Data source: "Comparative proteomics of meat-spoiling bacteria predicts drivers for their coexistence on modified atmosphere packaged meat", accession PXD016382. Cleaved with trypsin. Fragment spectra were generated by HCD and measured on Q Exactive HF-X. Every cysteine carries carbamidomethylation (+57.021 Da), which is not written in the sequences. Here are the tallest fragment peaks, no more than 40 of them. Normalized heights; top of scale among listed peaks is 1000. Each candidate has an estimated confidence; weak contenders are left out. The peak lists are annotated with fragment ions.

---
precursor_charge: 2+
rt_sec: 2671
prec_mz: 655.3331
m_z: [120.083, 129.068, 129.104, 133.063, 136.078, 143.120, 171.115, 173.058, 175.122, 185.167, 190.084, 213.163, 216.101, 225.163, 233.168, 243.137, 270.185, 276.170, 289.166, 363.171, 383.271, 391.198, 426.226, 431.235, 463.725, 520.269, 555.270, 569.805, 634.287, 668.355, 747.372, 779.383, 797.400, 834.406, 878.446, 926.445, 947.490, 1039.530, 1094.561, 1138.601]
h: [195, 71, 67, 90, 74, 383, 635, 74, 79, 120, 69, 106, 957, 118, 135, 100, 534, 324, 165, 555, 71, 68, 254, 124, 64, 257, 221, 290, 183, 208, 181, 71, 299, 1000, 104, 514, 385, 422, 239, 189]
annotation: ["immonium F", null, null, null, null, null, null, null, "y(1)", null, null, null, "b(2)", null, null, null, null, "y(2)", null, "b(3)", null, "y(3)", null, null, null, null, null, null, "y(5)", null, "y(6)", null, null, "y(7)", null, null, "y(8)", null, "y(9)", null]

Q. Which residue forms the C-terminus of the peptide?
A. Arginine, symbol R.

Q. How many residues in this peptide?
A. 11 residues.

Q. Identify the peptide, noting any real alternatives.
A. TNFISIQDDTR
Assignment confidence: 99%
Competing matches: none
Probable second peptide in the scan: AVVLEELEHGGR (2+, m/z 654.86): b(2) (171.115), b(3) (270.185), y(3) (289.166), b(4) (383.271), y(4) (426.226), y(5) (555.270), y(6) (668.355), y(7) (797.400), y(8) (926.445), y(9) (1039.530), y(10) (1138.601)